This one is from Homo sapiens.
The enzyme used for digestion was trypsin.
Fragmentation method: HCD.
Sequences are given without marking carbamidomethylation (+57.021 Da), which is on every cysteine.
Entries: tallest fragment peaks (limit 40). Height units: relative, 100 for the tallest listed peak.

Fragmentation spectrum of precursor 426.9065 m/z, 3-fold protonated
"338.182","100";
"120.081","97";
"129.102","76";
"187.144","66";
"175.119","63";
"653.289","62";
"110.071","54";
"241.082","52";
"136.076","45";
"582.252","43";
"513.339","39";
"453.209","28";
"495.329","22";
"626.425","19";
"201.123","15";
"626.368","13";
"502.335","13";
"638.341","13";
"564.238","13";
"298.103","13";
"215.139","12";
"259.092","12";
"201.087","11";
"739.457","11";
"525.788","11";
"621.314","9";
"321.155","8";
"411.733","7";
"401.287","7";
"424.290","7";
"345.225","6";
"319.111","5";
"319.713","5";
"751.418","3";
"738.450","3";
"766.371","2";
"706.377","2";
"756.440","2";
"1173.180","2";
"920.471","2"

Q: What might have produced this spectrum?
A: KLLASIAEDYR, probability 99%

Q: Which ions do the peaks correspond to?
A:
175.119  y1
338.182  y2
453.209  y3
582.252  y4
653.289  y5
766.371  y6
513.339  b5
626.425  b6
321.155  y2-NH3
564.238  y4-H2O
495.329  b5-H2O
201.087  int. AE
201.123  int. SI
136.076  Imm-Y

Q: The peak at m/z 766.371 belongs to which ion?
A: The signal at m/z 766.371 corresponds to y6, namely the last 6 residues (IAEDYR), charge 1+.